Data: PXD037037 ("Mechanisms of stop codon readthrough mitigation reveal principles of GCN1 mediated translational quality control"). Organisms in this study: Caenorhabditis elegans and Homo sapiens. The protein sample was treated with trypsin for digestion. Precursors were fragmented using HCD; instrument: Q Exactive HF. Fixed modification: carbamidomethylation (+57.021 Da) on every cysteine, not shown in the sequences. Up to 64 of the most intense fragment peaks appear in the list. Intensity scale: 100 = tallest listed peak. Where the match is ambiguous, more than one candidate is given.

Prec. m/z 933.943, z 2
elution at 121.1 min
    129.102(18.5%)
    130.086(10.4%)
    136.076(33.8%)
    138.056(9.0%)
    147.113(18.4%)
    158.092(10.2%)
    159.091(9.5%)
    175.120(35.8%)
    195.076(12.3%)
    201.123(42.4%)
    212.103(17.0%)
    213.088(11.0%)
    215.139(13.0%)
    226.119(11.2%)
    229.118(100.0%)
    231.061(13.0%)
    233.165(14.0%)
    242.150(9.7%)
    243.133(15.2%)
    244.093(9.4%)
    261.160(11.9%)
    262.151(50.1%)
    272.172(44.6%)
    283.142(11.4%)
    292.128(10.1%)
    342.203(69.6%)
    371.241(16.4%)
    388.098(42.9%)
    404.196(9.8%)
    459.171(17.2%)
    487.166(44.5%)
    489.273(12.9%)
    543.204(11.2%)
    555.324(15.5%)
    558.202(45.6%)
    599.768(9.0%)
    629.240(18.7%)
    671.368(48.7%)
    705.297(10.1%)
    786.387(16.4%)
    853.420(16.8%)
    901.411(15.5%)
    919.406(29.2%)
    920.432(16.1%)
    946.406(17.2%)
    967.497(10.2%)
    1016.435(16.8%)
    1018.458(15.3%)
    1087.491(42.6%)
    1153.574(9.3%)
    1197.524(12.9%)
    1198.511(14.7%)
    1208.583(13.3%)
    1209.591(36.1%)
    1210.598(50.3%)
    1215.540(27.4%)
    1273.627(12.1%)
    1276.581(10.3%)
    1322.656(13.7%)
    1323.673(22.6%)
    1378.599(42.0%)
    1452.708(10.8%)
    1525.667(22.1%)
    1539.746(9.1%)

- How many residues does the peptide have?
  It contains 15 residues.

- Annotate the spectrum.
  175.120 [y1]; 272.172 [y2]; 371.241 [y3]; 671.368 [y5]; 786.387 [y6]; 901.411 [y7]; 1016.435 [y8]; 1087.491 [y9]; 1215.540 [y10]; 1378.599 [y11]; 1525.667 [y12]; 229.118 [b2]; 342.203 [b3]; 489.273 [b4]; 158.092 [y1-NH3]; 1197.524 [y10-H2O]; 1198.511 [y10-NH3]; 599.768 [y10-NH3^2+]; 201.123 [a2]; 231.061 [internal DD]; 233.165 [internal LF-CO]; 261.160 [internal LF]; 292.128 [internal YQ]; 136.076 [imm Y]

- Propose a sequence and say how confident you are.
  1. DLLFYQADDDHYVPR (prob. 99%)

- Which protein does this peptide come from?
  Tubulin gamma chain (tbg-1, P34475, Caenorhabditis elegans), residues 50 to 64.

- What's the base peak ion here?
  At m/z 229.118: b2, corresponding to the first 2 residues (DL), charge 1+.